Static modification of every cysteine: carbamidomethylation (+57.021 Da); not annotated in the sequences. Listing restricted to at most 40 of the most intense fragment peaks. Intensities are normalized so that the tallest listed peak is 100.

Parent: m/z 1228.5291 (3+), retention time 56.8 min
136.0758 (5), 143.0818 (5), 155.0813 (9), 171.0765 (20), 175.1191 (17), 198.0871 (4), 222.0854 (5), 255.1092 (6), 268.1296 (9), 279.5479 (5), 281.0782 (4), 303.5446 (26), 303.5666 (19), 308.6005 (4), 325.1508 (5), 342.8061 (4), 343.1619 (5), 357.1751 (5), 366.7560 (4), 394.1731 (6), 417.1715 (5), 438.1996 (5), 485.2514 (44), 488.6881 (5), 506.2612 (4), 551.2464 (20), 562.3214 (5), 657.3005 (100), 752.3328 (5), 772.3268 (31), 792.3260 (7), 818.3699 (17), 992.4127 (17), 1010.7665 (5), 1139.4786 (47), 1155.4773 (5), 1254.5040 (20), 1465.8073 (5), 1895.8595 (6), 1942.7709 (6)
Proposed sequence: GSQGSQGPAGP(+15.99)P(+15.99)GP(+15.99)P(+15.99)GPPGPPGP(+15.99)SGGGYDFGYDGDFYR
Estimated confidence: very low
Other contenders: GSQGSQGPAGP(+15.99)P(+15.99)GP(+15.99)PGPP(+15.99)GPPGP(+15.99)SGGGYDFGYDGDFYR, very low; GSQGSQGPAGP(+15.99)P(+15.99)GP(+15.99)PGPPGPP(+15.99)GP(+15.99)SGGGYDFGYDGDFYR, very low
Same sequence; the site is what is uncertain.
Precursor neutral mass: 3682.565 Da
Ion assignments (top candidate):
| m/z | ion |
|---|---|
| 136.0758 | Imm-Y |
| 143.0818 | GP(+15.99)-28 internal |
| 155.0813 | GP internal |
| 171.0765 | GP(+15.99) internal |
| 175.1191 | y1 |
| 255.1092 | b3-18 |
| 268.1296 | P(+15.99)GP internal |
| 417.1715 | b5 |
| 485.2514 | y3 |
| 551.2464 | P(+15.99)GP(+15.99)P(+15.99)GP internal |
| 657.3005 | y5 |
| 752.3328 | b9-18 |
| 772.3268 | y6 |
| 992.4127 | y8 |
| 1139.4786 | y9 |
| 1254.5040 | y10 |
| 1895.8595 | b22 |

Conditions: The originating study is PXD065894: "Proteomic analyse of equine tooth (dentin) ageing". Taxon: Equus caballus. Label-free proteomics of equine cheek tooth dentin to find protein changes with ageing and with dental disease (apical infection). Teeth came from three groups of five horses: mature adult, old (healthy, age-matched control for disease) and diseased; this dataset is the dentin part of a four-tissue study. Sample details: material: dentin. The sample was digested using trypsin. Measurements were performed with Q Exactive HF as the instrument.